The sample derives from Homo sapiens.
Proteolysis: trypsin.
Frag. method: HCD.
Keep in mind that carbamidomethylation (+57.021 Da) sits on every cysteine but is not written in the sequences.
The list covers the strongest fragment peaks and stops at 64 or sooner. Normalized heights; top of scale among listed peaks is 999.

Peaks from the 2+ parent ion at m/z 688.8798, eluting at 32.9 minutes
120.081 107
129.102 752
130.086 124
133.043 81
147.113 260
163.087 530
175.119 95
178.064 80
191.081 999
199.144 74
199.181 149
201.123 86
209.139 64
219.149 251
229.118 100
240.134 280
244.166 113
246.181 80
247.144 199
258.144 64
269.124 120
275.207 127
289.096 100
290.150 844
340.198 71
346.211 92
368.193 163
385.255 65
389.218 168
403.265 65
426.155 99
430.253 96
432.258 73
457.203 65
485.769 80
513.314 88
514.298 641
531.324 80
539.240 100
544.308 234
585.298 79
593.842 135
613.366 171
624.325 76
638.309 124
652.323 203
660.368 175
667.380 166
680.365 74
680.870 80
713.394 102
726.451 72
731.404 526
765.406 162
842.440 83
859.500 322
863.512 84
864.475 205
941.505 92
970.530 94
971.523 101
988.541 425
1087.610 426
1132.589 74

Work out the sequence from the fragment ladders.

Since the precursor at m/z 688.8798 has charge 2+, its neutral mass is 1375.745 Da.

y ions read from the C-terminal end; the starting point is water plus a proton (19.018):
y1 147.113: +128.095 = K
y2 275.207: +128.094 = K
y3 403.265: +128.058 = Q
y4 531.324: +128.059 = Q
y5 660.368: +129.044 = E
y6 731.404: +71.036 = A
y7 859.500: +128.096 = K
y8 988.541: +129.041 = E
y9 1087.610: +99.069 = V
Final y -> MH+: 289.14 = an unread stretch

Beginning at a proton (1.007), read the b ions from the N-terminus:
b1 191.081: +190.074 = F with the terminal +43.01
b2 290.150: +99.069 = V
b3 389.218: +99.068 = V

matched_peptide = [Carbamyl]-FVVEKAEQQKK; calculated_mass = 1375.746 Da.

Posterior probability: 0.99
Fragment annotation: imm. F (120.081), y1-18 (129.102), y1-17 (130.086), y1 (147.113), a1 (163.087), b1 (191.081), internal VV (199.144), internal VE-28 (201.123), internal VE (229.118), internal EK-18 (240.134), internal EK (258.144), y2 (275.207), b2 (290.150), y3-18 (385.255), b3 (389.218), y3 (403.265), y7^2 (430.253), internal AEQQ (457.203), y8-18^2 (485.769), y4-18 (513.314), y4-17 (514.298), y4 (531.324), y9^2 (544.308), y10^2 (593.842), y5 (660.368), p-17^2 (680.365), p-17^2 isotope (680.870), y6-18 (713.394), y6 (731.404), y7 (859.500), y8-18 (970.530), y8-17 (971.523), y8 (988.541), y9 (1087.610)